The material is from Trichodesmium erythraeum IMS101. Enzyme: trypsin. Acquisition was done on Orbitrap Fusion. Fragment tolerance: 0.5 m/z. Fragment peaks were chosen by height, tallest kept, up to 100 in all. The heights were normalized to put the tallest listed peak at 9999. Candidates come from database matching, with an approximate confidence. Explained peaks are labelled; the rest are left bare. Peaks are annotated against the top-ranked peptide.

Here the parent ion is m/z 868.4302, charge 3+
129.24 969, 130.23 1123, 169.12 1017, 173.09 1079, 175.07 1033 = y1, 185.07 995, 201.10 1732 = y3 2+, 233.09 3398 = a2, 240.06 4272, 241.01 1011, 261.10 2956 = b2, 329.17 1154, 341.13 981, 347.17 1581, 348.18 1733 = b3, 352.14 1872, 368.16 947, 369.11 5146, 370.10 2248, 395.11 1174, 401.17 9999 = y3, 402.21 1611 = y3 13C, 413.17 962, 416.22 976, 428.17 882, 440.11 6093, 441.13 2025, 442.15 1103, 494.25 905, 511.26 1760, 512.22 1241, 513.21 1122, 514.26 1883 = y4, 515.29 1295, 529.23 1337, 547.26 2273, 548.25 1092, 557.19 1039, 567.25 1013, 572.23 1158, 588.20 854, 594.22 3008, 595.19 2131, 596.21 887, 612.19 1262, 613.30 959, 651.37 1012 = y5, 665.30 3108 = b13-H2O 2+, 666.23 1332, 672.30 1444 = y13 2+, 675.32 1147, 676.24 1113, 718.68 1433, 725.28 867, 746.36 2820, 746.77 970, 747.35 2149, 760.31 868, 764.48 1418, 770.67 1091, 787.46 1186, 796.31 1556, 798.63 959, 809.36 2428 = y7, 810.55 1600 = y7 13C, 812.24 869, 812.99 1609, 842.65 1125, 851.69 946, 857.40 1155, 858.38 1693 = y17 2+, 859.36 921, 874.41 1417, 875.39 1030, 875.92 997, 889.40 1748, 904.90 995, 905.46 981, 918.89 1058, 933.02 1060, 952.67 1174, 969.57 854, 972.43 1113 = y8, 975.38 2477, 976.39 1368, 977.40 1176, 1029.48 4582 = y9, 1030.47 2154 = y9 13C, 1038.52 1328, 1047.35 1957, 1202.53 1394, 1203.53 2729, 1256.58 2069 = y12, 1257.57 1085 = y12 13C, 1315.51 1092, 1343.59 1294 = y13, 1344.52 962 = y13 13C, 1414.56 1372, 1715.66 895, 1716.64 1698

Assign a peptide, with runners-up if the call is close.
M[Oxidation]LSTQVLVGGEESGGIGYGTHIPER
Certainty: very strong, 99%